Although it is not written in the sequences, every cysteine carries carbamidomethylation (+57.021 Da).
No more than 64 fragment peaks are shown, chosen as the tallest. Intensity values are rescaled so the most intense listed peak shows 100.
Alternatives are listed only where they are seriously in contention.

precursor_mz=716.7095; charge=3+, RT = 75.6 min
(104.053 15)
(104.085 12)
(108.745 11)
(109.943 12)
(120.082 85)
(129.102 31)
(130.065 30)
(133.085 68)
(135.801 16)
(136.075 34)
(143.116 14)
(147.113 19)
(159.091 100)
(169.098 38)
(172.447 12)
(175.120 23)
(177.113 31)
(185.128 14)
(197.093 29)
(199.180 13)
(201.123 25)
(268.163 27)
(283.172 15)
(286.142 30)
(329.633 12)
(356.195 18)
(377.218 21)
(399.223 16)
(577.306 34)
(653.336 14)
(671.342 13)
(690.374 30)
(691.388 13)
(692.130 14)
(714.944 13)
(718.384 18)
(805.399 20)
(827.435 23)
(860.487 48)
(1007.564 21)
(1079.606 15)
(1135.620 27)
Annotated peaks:
ion	m/z
imm. M	104.053
imm. F	120.082
a2	129.102
y1	147.113
imm. W	159.091
internal-LA	185.128
internal-PST	286.142
y3	377.218
y5	577.306
y6	690.374
b9	827.435
y8	860.487
y9	1007.564
y11	1135.620
Peptide call: VGPSTGTNLWGAFGLLAEMVK [0.90]
Precursor error: -0.9 ppm
Explained intensity: 46%
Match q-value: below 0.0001
Source protein: L-cysteine desulfhydrase Cds1 (cds1, O69652)
Location: 296-316
Taxon: Mycobacterium tuberculosis
Stretches of unproven order: V1-L9, G11-A12, G14-L15, A17-E18, M19-V20

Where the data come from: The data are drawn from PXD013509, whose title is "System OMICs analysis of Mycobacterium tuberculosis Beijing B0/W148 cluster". This sample is of Mycobacterium tuberculosis origin. The sample was digested using trypsin. Instrument for these spectra: Q Exactive.